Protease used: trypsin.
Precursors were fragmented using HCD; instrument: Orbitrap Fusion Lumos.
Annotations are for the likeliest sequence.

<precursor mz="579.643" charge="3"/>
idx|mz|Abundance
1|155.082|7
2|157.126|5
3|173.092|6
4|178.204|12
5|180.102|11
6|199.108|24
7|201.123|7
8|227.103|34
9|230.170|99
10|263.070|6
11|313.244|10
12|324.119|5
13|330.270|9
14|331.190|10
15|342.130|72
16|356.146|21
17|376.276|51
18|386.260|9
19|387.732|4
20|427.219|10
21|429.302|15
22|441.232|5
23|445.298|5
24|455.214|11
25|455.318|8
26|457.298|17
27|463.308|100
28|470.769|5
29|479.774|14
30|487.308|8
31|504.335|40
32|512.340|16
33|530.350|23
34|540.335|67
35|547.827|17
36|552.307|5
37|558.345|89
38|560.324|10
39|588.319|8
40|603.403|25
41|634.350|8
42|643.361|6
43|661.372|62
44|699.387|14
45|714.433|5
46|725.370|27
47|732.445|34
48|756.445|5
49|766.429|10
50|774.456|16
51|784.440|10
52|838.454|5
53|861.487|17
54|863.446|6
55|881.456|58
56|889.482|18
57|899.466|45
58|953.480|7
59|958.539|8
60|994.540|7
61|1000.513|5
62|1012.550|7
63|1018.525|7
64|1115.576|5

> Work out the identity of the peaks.
376.28: y1 +K(+229.16); 463.31: y2 +S; 725.37: y4 +M(+15.99)D; 838.45: y5 +L; 953.48: y6 +D; 558.35: b3 +EAK(+229.16); 784.44: b5 +PE; 899.47: b6 +D; 1012.55: b7 +L; 445.30: y2-H2O; 560.32: y3-H2O; 661.37: y4-CH4SO; 774.46: y5-CH4SO; 889.48: y6-CH4SO; 1018.53: y7-CH4SO; 1115.58: y8-CH4SO; 540.34: b3-H2O; 766.43: b5-H2O; 881.46: b6-H2O; 441.23: b6-H2O++; 994.54: b7-H2O; 173.09: a2; 530.35: a3; 756.45: a5; 199.11: internal PE-CO; 227.10: internal PE; 263.07: internal M(+15.99)D; 324.12: internal PED-H2O; 342.13: internal PED; 429.30: internal AK(+229.16); 455.21: internal PEDL; 455.32: internal K(+229.16)P; 699.39: internal K(+229.16)PED; 230.17: tag ion

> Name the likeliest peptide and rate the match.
{"EAK(+229.16)PEDLM(+15.99)DSK(+229.16)": "confident"}